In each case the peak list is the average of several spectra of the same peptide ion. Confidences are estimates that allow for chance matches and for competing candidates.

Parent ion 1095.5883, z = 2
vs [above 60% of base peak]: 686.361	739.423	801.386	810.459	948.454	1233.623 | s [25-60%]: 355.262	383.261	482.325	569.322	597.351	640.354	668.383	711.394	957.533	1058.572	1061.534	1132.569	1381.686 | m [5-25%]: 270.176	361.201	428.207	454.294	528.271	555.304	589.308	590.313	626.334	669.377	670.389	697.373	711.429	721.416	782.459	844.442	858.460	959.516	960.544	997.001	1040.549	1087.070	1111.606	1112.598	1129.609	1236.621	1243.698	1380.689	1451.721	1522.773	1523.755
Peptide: VVAIVDAAAFTALFDPDLVDK (secure)
Modified residues: none
Molecular formula: C102H160N22O31
Theoretical neutral mass: 2189.1620 Da
Share of listed intensity explained: 76%
Bonds covered: 15 of 20
Residues the ladder does not order: V1-A3, D17-L18, V19-K21
Peak identities: y3+ 361.20; y5+ 589.31; y6+ 686.36; y7+ 801.39; y8+ 948.45; y9+ 1061.53; y10+ 1132.57; y11+ 1233.62; y12+ 1380.69; y13+ 1451.72; b3+ 270.18; b4+ 383.26; b5+ 482.33; b6+ 597.35; b7+ 668.38; b8+ 739.42; b9+ 810.46; b10+ 957.53; b11+ 1058.57; b12+ 1129.61; b8-H2O+ 721.42; b12-H2O+ 1111.61; a4+ 355.26; a8+ 711.43; a9+ 782.46; b7+ iso1 669.38; b7+ iso2 670.39; b12-H2O+ iso1 1112.60; y12+ iso1 1381.69

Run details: Sample origin: Zea mays. MS2 fragmentation method: CID.